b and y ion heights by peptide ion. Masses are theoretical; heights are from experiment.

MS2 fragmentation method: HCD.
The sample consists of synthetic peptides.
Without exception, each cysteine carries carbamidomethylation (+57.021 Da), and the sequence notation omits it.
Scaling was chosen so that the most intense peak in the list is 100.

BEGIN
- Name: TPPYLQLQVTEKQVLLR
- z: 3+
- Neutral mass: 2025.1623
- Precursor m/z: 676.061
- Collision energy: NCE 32
m/e,rel_int (%),Annotation
175.12,6,y1
199.11,24,b2
288.20,3,y2
296.16,3,b3
378.76,3,y6++
401.29,5,y3
443.28,1,y7++
459.22,1,b4
493.80,4,y8++
500.36,6,y4
543.34,2,y9++
572.31,2,b5
607.37,4,y10++
628.41,12,y5
663.91,8,y11++
700.37,2,b6
727.94,12,y12++
756.51,9,y6
784.48,23,y13++
813.45,1,b7
866.01,16,y14++
885.55,8,y7
914.54,100,y15++
941.51,1,b8
963.06,3,y16++
986.60,20,y8
1040.58,1,b9
1085.67,12,y9
1213.73,11,y10
1326.81,6,y11
1454.87,3,y12
END

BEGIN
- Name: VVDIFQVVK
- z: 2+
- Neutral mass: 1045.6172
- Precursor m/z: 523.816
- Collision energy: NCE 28
m/e,rel_int (%),Annotation
147.11,3,y1
199.14,25,b2
246.18,2,y2
314.17,12,b3
345.25,3,y3
427.26,1,b4
473.31,3,y4
620.38,17,y5
702.38,3,b6
733.46,11,y6
848.49,100,y7
947.56,14,y8
END

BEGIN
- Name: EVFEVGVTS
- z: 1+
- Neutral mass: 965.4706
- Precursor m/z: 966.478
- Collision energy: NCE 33
m/e,rel_int (%),Annotation
207.10,17,y2
229.12,69,b2
376.19,100,b3
505.23,67,b4
661.32,31,b6
END

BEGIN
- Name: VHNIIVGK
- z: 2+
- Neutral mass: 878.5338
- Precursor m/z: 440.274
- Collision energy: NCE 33
m/e,rel_int (%),Annotation
147.11,31,y1
204.13,74,y2
237.13,87,b2
303.20,50,y3
351.18,44,b3
367.22,2,b7++
390.74,100,y7++
416.29,20,y4
464.26,45,b4
529.37,13,y5
577.35,29,b5
643.41,45,y6
676.41,3,b6
780.47,8,y7
END

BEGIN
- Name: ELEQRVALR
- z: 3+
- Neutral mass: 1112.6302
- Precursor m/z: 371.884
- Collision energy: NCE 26
m/e,rel_int (%),Annotation
175.12,11,y1
243.13,1,b2
288.20,10,y2
307.71,26,y5++
359.24,21,y3
371.74,78,y6++
436.26,100,y7++
458.31,9,y4
492.80,10,y8++
END

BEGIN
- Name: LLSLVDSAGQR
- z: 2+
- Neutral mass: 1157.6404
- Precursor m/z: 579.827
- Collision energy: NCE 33
m/e,rel_int (%),Annotation
175.12,4,y1
227.18,31,b2
314.21,19,b3
360.20,8,y3
427.29,2,b4
431.24,6,y4
518.27,31,y5
633.30,56,y6
732.36,56,y7
845.45,18,y8
932.48,100,y9
1045.56,6,y10
END

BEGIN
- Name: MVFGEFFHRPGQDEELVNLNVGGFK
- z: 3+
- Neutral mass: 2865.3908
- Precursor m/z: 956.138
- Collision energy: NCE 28
m/e,rel_int (%),Annotation
147.11,18,y1
231.12,62,b2
294.18,10,y2
351.20,14,y3
378.18,8,b3
408.22,51,y4
435.21,8,b4
507.29,23,y5
564.25,6,b5
576.28,10,b9++
621.34,19,y6
734.42,14,y7
774.86,18,b13++
839.38,10,b14++
848.46,40,y8
858.43,29,y16++
903.90,18,b15++
936.48,40,y17++
947.53,39,y9
960.44,16,b16++
995.44,12,b8
1005.01,48,y18++
1009.98,13,b17++
1060.61,10,y10
1067.00,14,b18++
1078.55,42,y19++
1123.54,14,b19++
1151.55,27,b9
1152.08,49,y20++
1180.56,10,b20++
1189.66,10,y11
1216.60,21,y21++
1245.11,53,y22++
1287.12,10,b23++
1318.65,100,y23++
1433.73,6,y13
END

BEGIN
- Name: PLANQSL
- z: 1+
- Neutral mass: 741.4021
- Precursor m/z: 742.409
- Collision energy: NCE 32
m/e,rel_int (%),Annotation
132.10,7,y1
211.14,83,b2
219.13,4,y2
282.18,70,b3
347.19,16,y3
396.22,100,b4
461.24,16,y4
524.28,56,b5
532.27,9,y5
611.31,25,b6
645.36,4,y6
END

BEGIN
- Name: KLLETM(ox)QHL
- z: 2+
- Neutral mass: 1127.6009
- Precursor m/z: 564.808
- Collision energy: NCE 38
m/e,rel_int (%),Annotation
242.19,17,b2
269.16,100,y2
355.27,11,b3
397.22,13,y3
484.31,4,b4
544.25,9,y4
585.36,4,b5
645.30,26,y5
732.40,4,b6
774.35,21,y6
860.45,9,b7
887.43,40,y7
1000.51,13,y8
END